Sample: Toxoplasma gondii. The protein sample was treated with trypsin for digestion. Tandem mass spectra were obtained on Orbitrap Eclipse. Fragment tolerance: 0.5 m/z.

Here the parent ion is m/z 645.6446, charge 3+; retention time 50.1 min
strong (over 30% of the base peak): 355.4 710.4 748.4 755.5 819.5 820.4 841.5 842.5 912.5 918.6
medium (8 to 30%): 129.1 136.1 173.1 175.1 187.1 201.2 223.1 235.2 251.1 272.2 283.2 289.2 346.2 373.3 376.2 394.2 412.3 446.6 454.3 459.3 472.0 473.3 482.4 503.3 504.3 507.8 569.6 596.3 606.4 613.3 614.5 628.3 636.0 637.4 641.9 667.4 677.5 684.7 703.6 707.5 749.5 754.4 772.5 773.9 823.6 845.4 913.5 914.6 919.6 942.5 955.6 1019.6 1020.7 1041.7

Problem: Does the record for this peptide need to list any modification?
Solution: No, none.

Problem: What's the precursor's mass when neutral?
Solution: 1933.912 Da, where the mass equals 3 times (m/z − 1.00728).

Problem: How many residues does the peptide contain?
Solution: 19 residues in total.

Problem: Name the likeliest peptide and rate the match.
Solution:
#1 EAPPSSVQNLASSYQSGGR, probability 99%

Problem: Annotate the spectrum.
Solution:
175.1,y1 +R
289.2,y3 +GG
376.2,y4 +S
504.3,y5 +Q
667.4,y6 +Y
754.4,y7 +S
841.5,y8 +S
912.5,y9 +A
819.5,y16(2+)
201.2,b2 +EA
482.4,b5 +PPS
503.3,b10-H2O(2+)
707.5,b14-H2O(2+)
173.1,a2
454.3,a5
136.1,immonium Y
842.5,y8+i
913.5,y9+i